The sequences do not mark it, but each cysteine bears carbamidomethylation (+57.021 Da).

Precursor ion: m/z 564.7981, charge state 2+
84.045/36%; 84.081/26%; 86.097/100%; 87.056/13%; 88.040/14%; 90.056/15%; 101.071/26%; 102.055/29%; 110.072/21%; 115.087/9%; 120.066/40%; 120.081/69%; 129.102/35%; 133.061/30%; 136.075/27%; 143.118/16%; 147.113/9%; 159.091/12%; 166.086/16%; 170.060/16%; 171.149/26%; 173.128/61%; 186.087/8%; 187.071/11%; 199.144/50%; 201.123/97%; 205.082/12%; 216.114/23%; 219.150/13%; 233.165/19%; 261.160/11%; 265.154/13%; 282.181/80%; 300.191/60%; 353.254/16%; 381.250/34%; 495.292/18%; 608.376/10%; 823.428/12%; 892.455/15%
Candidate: VPAINVNDSVT (85%)
Elemental formula: C48H81N13O18; Intensity explained: 41%; Backbone bonds with an ion: 4 of 10; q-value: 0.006; Measured neutral mass: 1127.582 Da; Specificity: one end was not made by the enzyme; Order taken from the database: V1-I4, V6-D8, S9-V10
Fragment assignments: 86.097 = imm(L/I) | 87.056 = imm(N) | 88.040 = imm(D) | 102.055 = y1-H2O | 120.066 = y1 | 201.123 = y2-H2O | 282.181 = internal PAI | 353.254 = a4 | 381.250 = b4 | 495.292 = b5 | 823.428 = b8 | 892.455 = b9-H2O

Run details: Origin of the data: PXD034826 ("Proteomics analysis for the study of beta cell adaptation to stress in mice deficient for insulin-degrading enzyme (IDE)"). Species sampled: Mus musculus. The sample: strain: NOD; material: pancreatic islets. The enzyme used for digestion was trypsin. The peptides were measured on timsTOF. Note that fragments of known charge are reported as if singly charged.